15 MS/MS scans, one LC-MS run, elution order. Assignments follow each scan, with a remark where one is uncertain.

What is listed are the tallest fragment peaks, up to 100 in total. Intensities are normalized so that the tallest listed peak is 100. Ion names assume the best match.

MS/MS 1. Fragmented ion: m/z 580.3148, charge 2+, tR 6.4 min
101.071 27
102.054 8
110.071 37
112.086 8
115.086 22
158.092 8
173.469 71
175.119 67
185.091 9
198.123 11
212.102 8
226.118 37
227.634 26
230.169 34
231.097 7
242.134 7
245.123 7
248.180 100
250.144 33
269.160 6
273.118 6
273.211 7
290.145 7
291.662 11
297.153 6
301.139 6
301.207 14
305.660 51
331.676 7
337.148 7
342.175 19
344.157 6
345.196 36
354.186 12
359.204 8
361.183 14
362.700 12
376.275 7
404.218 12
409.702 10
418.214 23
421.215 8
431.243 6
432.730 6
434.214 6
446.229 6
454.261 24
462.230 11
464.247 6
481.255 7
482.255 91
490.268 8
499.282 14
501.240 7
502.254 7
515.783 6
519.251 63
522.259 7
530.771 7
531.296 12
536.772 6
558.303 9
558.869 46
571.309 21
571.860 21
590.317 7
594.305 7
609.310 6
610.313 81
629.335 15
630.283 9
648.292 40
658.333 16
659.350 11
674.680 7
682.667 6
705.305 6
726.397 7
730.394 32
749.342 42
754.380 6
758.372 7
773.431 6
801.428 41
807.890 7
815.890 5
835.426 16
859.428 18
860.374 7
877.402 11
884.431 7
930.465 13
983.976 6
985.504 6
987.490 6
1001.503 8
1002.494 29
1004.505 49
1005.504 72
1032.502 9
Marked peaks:
y1 +R	175.119
y4 +ENL	531.296
y6 +QA	730.394
y7 +E	859.428
b1 +(+229.16)-A	301.207
b3 +EQ	558.303
b4 +A	629.335
b7 +ENL	985.504
y1-NH3	158.092
y7-H2O++	421.215
a1	273.211
parent-H2O++	571.309
Q immonium	101.071
E immonium	102.054
R-NH3 immonium	112.086
intact tag	230.169
Candidates:
1. (+229.16)-AEQAENLR: 50%
2. none of these: 50%

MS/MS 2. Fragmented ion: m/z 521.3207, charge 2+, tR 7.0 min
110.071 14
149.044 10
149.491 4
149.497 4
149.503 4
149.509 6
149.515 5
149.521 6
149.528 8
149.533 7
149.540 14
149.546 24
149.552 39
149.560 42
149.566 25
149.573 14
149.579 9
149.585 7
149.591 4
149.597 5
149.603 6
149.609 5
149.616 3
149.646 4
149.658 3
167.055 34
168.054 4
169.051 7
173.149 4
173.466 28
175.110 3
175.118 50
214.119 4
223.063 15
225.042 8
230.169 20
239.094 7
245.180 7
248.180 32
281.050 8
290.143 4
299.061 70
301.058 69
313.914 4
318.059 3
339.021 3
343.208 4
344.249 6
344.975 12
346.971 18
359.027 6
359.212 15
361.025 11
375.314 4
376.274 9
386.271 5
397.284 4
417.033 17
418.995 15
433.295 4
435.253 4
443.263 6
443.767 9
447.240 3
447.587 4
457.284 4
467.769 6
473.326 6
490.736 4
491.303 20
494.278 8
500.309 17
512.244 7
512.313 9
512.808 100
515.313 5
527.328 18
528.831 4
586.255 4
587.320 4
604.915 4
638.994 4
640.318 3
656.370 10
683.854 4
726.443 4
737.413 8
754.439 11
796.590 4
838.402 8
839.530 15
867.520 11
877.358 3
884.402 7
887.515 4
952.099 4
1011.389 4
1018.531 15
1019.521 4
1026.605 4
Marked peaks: no assignments
Candidates: unidentified

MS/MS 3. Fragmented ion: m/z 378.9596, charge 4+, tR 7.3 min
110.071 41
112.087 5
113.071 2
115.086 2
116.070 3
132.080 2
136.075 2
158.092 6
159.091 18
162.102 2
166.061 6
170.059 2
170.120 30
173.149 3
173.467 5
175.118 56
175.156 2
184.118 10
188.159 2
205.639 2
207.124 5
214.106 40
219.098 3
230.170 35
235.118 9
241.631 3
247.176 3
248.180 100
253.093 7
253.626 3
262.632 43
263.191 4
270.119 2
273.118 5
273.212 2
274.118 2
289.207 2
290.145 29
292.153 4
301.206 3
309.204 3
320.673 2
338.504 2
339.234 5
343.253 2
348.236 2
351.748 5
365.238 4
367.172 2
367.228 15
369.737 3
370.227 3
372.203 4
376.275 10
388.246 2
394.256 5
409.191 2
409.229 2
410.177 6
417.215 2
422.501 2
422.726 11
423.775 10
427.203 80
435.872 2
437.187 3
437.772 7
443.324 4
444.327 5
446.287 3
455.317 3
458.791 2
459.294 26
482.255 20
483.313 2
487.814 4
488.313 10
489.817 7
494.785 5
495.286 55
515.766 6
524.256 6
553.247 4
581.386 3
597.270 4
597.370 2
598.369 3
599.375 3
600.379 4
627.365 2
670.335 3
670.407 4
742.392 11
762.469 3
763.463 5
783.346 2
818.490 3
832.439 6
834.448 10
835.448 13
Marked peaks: no assignments
Candidates: unknown

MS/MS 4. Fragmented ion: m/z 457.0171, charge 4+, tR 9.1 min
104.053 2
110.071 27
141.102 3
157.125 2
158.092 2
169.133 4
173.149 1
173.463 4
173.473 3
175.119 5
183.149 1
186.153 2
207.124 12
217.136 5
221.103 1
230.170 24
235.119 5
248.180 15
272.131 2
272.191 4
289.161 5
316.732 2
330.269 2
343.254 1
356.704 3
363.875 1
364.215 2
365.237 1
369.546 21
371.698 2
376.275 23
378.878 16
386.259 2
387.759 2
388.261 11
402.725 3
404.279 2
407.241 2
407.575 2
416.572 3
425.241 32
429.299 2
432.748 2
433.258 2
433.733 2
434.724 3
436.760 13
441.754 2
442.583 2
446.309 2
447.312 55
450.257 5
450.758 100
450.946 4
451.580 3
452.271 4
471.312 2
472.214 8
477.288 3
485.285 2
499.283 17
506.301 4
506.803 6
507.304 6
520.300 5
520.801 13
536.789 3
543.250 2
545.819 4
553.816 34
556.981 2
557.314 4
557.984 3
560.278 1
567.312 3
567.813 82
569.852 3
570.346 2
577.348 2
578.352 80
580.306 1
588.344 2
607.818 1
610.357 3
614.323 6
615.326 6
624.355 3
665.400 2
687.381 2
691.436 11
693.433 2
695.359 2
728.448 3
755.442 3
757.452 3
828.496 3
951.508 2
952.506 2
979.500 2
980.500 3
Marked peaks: no assignments
Candidates: unidentified

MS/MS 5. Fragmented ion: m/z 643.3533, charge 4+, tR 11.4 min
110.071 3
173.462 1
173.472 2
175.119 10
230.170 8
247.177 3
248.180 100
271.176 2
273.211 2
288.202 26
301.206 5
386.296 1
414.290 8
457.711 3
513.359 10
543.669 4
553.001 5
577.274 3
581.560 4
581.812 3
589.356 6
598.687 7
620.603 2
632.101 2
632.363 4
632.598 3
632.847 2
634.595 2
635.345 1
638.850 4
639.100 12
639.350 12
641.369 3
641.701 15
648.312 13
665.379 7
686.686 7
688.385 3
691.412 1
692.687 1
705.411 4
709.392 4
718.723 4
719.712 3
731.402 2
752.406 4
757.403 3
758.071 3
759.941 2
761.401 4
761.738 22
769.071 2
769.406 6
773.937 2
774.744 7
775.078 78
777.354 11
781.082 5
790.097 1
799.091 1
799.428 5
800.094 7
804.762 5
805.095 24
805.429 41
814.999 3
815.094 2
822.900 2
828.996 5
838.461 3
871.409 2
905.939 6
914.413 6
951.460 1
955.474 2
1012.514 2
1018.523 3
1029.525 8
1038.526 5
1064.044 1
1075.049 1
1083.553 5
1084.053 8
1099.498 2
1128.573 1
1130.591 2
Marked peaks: no assignments
Candidates: none found

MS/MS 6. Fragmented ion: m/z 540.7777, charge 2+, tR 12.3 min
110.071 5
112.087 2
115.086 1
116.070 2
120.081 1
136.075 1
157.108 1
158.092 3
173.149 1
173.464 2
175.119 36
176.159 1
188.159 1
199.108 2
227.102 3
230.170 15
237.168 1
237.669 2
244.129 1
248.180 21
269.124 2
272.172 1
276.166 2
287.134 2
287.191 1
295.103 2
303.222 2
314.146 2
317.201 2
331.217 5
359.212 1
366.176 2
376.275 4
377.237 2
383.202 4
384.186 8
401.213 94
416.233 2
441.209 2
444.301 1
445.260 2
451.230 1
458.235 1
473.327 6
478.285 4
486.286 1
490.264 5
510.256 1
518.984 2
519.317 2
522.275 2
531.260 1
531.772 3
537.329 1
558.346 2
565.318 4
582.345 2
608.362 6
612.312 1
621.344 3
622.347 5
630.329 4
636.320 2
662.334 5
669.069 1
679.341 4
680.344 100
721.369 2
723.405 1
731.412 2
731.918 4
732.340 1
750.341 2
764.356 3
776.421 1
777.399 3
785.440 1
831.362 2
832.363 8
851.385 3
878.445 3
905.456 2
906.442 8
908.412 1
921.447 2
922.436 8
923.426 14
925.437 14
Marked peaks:
y1 +R	175.119
y3 +PE	401.213
y6 +FSD	750.341
b1 +(+229.16)-T	331.217
b2 +F	478.285
b3 +S	565.318
b4 +D	680.344
b5 +P	777.399
b6 +E	906.442
y1-H2O	157.108
y1-NH3	158.092
y2-NH3	287.134
y3-H2O	383.202
y3-NH3	384.186
b4-H2O	662.334
a1	303.222
a6	878.445
parent-H2O++	531.772
int(PE-CO)	199.108
int(PE)	227.102
R-NH3 immonium	112.087
F immonium	120.081
intact tag	230.170
Candidates:
1. (+229.16)-TFSDPER: 80%
2. none of these: 20%

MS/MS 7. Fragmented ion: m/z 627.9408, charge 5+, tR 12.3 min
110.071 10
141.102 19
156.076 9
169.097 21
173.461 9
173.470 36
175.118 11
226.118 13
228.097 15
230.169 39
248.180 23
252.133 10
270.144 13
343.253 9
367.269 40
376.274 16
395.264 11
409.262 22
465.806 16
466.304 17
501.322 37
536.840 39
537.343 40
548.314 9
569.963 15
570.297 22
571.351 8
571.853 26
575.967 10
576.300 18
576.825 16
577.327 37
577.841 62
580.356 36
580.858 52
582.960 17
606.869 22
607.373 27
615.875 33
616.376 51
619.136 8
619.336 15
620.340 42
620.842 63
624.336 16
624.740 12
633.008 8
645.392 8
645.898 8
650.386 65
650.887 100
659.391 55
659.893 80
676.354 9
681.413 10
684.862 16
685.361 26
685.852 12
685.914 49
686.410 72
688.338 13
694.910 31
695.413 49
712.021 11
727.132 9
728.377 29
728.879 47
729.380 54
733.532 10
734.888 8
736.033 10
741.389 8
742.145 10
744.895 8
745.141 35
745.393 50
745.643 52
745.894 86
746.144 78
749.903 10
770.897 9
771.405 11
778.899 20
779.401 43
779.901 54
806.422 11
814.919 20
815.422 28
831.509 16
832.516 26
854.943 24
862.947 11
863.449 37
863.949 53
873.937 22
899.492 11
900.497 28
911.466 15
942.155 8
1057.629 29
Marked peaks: no assignments
Candidates: none found

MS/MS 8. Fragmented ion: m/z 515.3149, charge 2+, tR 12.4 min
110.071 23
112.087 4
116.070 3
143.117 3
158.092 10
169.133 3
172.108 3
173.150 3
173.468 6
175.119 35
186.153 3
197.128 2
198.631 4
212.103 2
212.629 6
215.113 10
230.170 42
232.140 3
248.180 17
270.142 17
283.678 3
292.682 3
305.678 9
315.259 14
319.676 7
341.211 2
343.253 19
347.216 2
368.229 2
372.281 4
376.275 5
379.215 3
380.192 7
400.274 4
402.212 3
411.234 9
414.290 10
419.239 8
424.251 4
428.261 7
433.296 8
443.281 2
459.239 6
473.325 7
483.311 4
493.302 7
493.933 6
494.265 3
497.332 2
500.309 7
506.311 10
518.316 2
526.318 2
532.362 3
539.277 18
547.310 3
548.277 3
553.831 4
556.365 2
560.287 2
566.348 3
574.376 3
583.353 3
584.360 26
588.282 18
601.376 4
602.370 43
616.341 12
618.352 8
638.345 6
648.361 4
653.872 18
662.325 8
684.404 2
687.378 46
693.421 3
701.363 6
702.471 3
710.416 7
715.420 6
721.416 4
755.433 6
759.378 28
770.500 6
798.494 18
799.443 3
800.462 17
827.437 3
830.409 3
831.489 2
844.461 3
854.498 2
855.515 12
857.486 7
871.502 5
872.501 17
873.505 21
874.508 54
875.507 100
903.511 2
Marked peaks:
y1 +R	175.119
y2 +G	232.140
y4 +PV	428.261
y6 +TS	616.341
y7 +A	687.378
b1 +(+229.16)-I	343.253
b2 +A	414.290
b4 +TS	602.370
b6 +PV	798.494
b7 +G	855.515
y1-NH3	158.092
y2-NH3	215.113
y4-NH3	411.234
b3-H2O	497.332
b4-H2O	584.360
a1	315.259
a4	574.376
a6	770.500
parent-H2O++	506.311
R-NH3 immonium	112.087
intact tag	230.170
Candidates:
1. (+229.16)-IATSPVGR: 40%
2. none of these: 60%

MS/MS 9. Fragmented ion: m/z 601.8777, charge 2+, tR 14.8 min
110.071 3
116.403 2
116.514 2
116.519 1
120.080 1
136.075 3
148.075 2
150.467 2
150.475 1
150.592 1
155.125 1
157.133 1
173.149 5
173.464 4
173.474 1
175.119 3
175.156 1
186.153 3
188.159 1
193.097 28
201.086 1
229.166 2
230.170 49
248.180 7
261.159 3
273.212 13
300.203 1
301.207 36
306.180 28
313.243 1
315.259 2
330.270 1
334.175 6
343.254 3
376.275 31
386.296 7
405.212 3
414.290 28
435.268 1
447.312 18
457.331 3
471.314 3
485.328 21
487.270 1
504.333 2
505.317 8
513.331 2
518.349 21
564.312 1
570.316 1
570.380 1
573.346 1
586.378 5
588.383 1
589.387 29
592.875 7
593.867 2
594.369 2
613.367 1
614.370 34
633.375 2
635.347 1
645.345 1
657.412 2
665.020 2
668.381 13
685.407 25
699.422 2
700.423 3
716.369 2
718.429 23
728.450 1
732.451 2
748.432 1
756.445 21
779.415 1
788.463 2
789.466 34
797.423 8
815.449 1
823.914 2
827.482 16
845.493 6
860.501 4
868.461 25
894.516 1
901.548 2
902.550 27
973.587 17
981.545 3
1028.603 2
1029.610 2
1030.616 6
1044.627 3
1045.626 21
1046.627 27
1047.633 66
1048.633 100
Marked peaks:
y1 +K(+229.16)	376.275
y2 +A	447.312
y3 +A	518.349
y4 +A	589.387
y5 +E	718.429
y6 +A	789.466
y7 +L	902.550
b1 +(+229.16)-A	301.207
b2 +L	414.290
b3 +A	485.328
b4 +E	614.370
b5 +A	685.407
b6 +A	756.445
b7 +A	827.482
y5-H2O	700.423
a1	273.212
a2	386.296
a3	457.331
a4	586.378
a5	657.412
a6	728.450
parent-H2O++	592.875
int(AE)	201.086
intact tag	230.170
Candidates:
1. (+229.16)-ALAEAAAK(+229.16): 95%

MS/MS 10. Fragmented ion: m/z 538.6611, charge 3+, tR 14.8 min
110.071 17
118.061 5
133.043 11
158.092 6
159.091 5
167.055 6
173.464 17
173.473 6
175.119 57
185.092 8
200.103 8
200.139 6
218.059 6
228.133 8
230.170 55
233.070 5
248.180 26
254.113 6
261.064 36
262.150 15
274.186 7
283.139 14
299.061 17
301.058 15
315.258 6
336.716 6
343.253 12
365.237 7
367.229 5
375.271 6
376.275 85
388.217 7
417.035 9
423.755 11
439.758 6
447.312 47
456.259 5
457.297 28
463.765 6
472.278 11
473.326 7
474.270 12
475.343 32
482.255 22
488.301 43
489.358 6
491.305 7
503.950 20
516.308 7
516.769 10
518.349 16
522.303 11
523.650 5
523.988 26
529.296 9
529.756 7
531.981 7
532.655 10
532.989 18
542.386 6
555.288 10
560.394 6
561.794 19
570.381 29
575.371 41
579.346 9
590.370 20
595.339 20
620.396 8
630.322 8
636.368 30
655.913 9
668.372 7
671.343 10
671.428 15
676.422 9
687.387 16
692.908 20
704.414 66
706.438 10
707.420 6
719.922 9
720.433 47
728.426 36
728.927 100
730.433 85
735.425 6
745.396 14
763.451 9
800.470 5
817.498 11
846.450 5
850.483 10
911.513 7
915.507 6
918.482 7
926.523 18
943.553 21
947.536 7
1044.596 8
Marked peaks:
y1 +R	175.119
y5++	423.755
y6 +P	943.553
y6++	472.278
y7 +T	1044.596
y8++ +I	579.346
y9++ +N	636.368
b1 +(+229.16)-L	343.253
b2 +N	457.297
b3 +I	570.381
b4 +T	671.428
b7++ +PNK(+229.16)	620.396
b8++ +A	655.913
b9++ +E	720.433
y1-NH3	158.092
y6-NH3	926.523
y6-NH3++	463.765
a1	315.258
a3	542.386
parent-H2O+++	532.655
parent-NH3+++	532.989
intact tag	230.170
Candidates:
1. (+229.16)-LNITPNK(+229.16)AER: 98%

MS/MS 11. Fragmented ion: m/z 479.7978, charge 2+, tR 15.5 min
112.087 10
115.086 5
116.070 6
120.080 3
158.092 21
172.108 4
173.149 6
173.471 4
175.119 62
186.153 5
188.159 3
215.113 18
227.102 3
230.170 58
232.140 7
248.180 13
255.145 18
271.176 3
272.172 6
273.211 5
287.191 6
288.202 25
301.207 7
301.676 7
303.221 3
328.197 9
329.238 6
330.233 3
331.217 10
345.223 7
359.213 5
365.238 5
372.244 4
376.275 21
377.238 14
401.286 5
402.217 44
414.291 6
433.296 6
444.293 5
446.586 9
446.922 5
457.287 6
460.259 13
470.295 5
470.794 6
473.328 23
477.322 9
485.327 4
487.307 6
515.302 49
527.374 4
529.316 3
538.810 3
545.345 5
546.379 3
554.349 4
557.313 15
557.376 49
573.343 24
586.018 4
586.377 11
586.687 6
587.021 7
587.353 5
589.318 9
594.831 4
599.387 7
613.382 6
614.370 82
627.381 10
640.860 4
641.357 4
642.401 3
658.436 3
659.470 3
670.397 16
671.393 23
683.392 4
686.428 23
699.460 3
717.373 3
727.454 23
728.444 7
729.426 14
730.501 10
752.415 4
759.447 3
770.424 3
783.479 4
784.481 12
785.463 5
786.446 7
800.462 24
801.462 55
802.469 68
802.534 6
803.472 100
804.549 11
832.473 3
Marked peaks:
y1 +R	175.119
y2 +G	232.140
y3 +I	345.223
y4 +V	444.293
y5 +I	557.376
b1 +(+229.16)-G	287.191
b2 +D	402.217
b3 +I	515.302
b4 +V	614.370
b5 +I	727.454
b6 +G	784.481
y1-NH3	158.092
y2-NH3	215.113
y3-NH3	328.197
a3	487.307
a4	586.377
a5	699.460
parent-H2O++	470.794
R-NH3 immonium	112.087
intact tag	230.170
Candidates:
1. (+229.16)-GDIVIGR: 90%

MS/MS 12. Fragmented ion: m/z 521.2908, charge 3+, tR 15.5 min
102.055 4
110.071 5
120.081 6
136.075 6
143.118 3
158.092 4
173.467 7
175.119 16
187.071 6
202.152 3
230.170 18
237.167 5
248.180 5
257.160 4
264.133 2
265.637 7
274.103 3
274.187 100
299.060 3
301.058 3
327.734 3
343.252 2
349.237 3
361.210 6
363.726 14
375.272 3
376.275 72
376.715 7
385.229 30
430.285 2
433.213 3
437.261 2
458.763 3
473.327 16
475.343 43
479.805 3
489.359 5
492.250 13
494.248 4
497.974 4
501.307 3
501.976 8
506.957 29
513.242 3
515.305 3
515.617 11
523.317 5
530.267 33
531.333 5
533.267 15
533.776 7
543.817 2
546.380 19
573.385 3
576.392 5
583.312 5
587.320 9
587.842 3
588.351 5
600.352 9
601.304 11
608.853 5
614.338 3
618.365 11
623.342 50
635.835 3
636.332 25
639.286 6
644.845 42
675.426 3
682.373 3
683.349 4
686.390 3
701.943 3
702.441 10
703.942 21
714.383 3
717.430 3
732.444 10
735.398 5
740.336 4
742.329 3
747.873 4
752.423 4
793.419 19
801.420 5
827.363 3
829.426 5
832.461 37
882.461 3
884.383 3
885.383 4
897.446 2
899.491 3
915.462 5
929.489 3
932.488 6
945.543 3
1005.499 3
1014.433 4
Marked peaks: no assignments
Candidates: no reliable match

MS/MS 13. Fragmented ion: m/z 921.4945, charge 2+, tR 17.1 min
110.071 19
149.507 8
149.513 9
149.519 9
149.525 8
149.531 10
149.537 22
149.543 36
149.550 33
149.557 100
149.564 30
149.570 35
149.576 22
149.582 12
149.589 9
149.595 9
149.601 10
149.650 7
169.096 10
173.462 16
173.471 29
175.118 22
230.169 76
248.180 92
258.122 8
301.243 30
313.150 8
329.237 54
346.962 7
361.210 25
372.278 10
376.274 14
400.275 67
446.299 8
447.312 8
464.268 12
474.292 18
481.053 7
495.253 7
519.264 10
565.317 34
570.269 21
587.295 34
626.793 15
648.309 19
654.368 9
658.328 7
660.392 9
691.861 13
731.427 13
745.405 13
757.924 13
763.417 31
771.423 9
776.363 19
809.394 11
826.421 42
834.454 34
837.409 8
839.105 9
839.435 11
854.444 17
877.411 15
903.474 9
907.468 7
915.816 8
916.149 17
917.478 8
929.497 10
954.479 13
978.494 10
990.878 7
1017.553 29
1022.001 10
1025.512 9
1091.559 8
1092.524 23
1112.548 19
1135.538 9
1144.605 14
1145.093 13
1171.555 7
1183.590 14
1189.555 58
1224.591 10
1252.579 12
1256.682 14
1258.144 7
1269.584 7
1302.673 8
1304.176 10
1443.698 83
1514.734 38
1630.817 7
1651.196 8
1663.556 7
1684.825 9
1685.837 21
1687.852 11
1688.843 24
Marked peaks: no assignments
Candidates: no peptide assigned

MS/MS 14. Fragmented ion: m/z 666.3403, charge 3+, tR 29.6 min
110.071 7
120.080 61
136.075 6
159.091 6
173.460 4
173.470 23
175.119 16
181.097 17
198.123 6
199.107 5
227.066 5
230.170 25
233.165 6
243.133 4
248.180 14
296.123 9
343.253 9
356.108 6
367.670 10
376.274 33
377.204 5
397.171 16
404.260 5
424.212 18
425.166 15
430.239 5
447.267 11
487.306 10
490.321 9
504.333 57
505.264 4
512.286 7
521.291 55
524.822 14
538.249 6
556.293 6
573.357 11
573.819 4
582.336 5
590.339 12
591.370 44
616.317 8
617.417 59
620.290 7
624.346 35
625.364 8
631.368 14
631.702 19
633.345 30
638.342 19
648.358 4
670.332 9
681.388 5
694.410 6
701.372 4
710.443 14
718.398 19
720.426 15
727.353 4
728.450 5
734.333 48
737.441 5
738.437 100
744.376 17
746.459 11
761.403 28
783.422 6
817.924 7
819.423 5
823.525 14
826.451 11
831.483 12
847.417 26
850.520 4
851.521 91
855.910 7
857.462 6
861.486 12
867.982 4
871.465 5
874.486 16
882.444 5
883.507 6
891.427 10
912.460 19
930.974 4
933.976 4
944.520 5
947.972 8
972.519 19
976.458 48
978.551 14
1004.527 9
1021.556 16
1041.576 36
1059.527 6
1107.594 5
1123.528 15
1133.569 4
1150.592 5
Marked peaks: no assignments
Candidates: unknown

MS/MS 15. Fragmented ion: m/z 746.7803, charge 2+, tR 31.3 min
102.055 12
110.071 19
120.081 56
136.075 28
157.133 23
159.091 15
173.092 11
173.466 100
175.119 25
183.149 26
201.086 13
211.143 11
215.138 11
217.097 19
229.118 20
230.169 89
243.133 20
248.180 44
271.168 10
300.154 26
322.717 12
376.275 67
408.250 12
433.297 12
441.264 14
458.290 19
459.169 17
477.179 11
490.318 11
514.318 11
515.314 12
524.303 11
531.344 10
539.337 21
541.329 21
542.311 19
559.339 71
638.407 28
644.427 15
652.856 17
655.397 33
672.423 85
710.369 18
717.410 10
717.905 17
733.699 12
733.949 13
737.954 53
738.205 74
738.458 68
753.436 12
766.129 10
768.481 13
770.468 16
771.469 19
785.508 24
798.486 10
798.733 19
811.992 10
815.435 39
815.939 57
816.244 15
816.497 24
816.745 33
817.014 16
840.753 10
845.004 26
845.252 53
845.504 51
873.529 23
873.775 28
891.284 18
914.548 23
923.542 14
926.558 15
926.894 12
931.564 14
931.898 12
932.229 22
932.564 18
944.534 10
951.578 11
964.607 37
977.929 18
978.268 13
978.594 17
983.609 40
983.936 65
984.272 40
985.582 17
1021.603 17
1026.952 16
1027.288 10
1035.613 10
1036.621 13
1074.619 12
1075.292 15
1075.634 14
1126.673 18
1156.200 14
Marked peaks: no assignments
Candidates: unknown

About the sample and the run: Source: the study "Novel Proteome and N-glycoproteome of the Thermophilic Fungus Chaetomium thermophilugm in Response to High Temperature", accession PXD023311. Organism(s): Thermochaetoides thermophila. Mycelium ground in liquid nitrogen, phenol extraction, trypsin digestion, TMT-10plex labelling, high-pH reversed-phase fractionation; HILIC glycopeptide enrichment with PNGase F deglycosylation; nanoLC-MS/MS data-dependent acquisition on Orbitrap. Sample conditions: strain: CGMCC 3.17990; material: mycelium; medium: CCM medium; time: 3 days growth; temperature: 30, 50 and 55 °C mixed in one TMT set; fraction: 4. Digestion protease: trypsin. Instrument used: Q Exactive Plus. Fragmentation used: HCD.